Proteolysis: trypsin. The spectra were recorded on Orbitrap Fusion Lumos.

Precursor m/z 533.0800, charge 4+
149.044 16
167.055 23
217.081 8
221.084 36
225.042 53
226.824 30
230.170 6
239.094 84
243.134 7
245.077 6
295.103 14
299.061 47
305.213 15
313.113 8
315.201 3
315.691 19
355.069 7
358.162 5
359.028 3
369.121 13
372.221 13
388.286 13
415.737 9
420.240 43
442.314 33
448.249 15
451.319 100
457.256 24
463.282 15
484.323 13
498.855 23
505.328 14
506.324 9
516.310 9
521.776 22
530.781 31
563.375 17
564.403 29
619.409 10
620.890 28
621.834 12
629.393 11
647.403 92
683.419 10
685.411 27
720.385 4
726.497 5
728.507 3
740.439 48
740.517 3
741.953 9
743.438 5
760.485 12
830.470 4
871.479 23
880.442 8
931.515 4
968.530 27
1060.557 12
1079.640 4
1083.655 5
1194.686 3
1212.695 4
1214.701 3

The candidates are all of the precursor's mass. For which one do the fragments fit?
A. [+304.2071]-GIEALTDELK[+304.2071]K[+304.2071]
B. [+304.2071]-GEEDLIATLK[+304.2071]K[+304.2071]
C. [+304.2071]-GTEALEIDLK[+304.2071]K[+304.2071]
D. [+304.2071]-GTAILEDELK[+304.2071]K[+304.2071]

Answer: D
Matched b and y ions per candidate: 5 for A, 3 for B, 4 for C and 10 for D.

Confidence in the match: secure, 99%
Interpreted peaks: {"y1": 451.319, "y2++": 442.314, "y3++": 498.855, "y4++": 563.375, "y5++": 620.890, "y6++": 685.411, "y7++": 741.953, "b2": 463.282, "b4": 647.403, "b5": 760.485, "b3-H2O": 516.310, "b4-H2O": 629.393, "a3": 506.324, "a4": 619.409, "int(LED)": 358.162, "whole tag": 305.213}
Probable co-eluting peptide: [+304.2071]-DIPPMGGAAPLVR [z=3] - y4 484.323, y7 683.419, y8 740.439, y9 871.479, y10 968.530